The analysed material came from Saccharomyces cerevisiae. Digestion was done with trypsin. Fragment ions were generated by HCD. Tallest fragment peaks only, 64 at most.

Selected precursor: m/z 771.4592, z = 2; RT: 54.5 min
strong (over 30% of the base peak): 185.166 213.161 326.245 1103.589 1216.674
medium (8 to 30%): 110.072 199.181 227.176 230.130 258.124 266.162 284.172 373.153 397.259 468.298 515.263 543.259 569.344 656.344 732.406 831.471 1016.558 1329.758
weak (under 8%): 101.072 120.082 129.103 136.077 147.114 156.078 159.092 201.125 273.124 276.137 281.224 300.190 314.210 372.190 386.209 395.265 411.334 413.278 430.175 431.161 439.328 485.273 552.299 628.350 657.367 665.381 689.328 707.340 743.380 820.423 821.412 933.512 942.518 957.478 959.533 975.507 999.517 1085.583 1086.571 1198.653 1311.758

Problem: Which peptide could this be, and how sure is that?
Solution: LVLLSGQVYTALHK
ID confidence: 99%

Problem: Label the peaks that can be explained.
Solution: 101.072: imm(Q), 110.072: imm(H), 129.103: y1-H2O, 136.077: imm(Y), 147.114: y1, 185.166: a2, 199.181: int. LL-CO, 201.125: int. LS, 213.161: b2, 227.176: int. LL, 266.162: y2-H2O, 284.172: y2, 314.210: int. LLS, 326.245: b3, 372.190: int. SGQV, 397.259: y3, 411.334: a4, 413.278: int. VLLS, 439.328: b4, 468.298: y4, 552.299: y10++, 569.344: y5, 665.381: y12++, 732.406: y6, 831.471: y7, 959.533: y8, 1016.558: y9, 1085.583: y10-H2O, 1086.571: y10-NH3, 1103.589: y10, 1198.653: y11-H2O, 1216.674: y11, 1311.758: y12-H2O, 1329.758: y12

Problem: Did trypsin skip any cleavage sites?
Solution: None present.

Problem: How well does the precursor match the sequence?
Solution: The m/z should be 771.4561 in theory, so the error is +4.0 ppm.